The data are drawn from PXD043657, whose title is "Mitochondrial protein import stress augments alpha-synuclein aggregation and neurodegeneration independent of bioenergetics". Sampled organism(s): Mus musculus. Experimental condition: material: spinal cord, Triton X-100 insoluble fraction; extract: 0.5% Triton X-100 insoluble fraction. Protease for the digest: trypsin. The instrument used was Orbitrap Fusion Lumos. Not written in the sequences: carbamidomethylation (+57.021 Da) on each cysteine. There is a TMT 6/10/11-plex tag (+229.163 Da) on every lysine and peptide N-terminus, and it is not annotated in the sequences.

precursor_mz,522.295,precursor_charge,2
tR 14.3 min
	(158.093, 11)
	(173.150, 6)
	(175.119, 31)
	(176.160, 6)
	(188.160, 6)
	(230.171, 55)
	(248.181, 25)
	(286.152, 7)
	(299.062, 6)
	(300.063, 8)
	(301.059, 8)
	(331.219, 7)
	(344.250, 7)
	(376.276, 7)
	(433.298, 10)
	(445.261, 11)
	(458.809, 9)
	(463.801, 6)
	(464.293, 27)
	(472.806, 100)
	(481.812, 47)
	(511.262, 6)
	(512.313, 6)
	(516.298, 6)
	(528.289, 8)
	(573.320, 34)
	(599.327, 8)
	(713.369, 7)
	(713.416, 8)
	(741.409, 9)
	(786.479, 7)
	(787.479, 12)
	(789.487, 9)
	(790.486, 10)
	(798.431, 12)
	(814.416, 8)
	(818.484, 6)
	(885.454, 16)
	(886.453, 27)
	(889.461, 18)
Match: TNAGPAGAR
Probability: 99%
Mods: only the fixed ones
Elemental formula: C40[13C]4H75N14[15N]O14
Cleavages seen: 7 of 8
Protein match: Ras-specific guanine nucleotide-releasing factor 2 (Rasgrf2, P70392)
Location: 82-90
Organism: Mus musculus
Precursor neutral mass: 1042.575 Da
Order taken from the database: P5-A6
Peaks accounted for:
158.09  y1-NH3
175.12  y1
230.17  whole tag
286.15  y3-NH3
331.22  b1
445.26  b2
511.26  y6-NH3
516.30  b3
528.29  y6
573.32  b4
599.33  y7
713.37  y8
713.42  a6
741.41  b6
798.43  b7